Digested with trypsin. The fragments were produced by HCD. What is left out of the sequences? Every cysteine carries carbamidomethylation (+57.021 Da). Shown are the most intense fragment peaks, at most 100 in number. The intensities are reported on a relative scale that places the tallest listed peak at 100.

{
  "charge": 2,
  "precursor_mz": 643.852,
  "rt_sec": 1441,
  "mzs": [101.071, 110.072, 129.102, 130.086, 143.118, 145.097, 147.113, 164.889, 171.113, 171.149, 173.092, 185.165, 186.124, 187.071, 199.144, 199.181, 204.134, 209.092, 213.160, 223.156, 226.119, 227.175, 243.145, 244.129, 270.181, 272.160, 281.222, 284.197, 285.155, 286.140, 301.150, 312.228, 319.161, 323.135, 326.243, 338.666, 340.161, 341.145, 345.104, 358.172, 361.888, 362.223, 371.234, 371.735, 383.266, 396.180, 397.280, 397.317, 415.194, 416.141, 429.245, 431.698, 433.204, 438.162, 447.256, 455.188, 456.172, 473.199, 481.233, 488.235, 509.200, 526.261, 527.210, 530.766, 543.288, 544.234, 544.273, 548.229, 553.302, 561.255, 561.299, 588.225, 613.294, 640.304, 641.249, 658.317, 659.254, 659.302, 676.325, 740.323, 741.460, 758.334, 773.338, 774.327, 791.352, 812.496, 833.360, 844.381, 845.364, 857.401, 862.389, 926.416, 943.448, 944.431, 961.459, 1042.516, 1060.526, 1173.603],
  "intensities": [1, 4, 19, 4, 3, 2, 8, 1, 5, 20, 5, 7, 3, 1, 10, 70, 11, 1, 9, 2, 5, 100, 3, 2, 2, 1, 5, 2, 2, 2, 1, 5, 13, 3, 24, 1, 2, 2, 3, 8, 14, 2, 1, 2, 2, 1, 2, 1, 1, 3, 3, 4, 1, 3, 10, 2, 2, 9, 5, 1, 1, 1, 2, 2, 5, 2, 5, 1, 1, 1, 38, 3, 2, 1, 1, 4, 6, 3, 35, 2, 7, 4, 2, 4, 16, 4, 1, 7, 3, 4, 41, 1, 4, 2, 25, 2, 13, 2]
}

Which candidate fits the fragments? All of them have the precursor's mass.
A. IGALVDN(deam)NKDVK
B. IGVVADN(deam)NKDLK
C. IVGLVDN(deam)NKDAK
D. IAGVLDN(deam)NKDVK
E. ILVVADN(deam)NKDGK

E = ILVVADN(deam)NKDGK. Ion types: b and y; matched: 3 for A, 4 for B, 5 for C, 2 for D and 18 for E.

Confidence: 95%
Peaks accounted for:
147.113  y1
204.134  y2
319.161  y3
447.256  y4
561.299  y5
676.325  y6
338.666  y6(2+)
791.352  y7
396.180  y7(2+)
862.389  y8
431.698  y8(2+)
961.459  y9
481.233  y9(2+)
1060.526  y10
530.766  y10(2+)
1173.603  y11
227.175  b2
326.243  b3
129.102  y1-18
130.086  y1-17
186.124  y2-18
301.150  y3-18
429.245  y4-18
543.288  y5-18
544.273  y5-17
658.317  y6-18
659.302  y6-17
773.338  y7-18
774.327  y7-17
844.381  y8-18
845.364  y8-17
943.448  y9-18
944.431  y9-17
1042.516  y10-18
199.181  a2
143.118  int. VA-28
171.113  int. VA
171.149  int. VV-28
185.165  int. LV-28
187.071  int. AD
199.144  int. VV
213.160  int. LV
243.145  int. NK
244.129  int. KD
270.181  int. VVA
286.140  int. VAD
312.228  int. LVV
345.104  int. DN(deam)N
358.172  int. N(deam)NK
383.266  int. LVVA
415.194  int. NKDG
416.141  int. ADN(deam)N
473.199  int. DN(deam)NK